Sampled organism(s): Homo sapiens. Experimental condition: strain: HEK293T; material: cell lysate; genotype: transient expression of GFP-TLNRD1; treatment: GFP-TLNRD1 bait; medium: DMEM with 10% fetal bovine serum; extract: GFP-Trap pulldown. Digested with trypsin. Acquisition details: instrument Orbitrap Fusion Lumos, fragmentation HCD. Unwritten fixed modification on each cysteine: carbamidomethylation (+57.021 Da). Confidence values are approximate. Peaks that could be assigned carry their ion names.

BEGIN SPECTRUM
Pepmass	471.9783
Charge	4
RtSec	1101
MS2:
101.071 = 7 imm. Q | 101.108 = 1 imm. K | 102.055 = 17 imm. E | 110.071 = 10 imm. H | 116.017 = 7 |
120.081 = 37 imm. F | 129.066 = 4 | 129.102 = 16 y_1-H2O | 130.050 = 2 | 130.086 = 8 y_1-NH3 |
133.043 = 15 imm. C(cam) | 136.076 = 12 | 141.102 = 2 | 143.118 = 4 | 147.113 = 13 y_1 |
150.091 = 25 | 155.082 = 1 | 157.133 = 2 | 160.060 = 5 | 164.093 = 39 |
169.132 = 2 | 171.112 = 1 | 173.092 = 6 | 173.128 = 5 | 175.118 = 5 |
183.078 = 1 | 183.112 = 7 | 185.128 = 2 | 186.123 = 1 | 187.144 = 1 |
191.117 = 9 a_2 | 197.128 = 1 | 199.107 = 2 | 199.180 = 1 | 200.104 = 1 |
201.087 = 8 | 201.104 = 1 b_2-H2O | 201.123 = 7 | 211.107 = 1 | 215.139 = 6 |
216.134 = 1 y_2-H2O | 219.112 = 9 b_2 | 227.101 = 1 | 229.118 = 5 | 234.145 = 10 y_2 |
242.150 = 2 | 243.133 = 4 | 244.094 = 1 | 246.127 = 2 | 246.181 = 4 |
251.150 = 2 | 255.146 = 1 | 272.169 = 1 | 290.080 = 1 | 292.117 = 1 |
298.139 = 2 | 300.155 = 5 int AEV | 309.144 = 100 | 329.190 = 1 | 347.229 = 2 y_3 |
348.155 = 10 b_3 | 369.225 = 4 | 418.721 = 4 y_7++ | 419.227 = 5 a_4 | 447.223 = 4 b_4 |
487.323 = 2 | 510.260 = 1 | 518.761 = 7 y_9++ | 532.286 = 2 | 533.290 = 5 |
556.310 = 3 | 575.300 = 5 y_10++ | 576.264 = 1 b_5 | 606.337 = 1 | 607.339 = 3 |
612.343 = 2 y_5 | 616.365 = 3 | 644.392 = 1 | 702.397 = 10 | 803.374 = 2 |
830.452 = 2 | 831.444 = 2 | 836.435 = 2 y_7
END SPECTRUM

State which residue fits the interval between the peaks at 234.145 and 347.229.
A gap of 113.084 fits leucine or isoleucine (L/I), residue mass 113.084.

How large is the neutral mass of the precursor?
The calculation (m/z − 1.00728) × 4 returns 1883.884 Da.

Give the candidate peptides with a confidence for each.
{"FAEVECLAESHQHLSK": "99%"}

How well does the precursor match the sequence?
The mass error is +0.3 ppm, as the calculated m/z is 471.9782.

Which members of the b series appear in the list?
b2, b3, b4 and b5.

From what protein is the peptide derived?
Chromodomain-helicase-DNA-binding protein 4 (CHD4, Q14839), residues 1822 to 1837.

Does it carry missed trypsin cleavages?
There are none.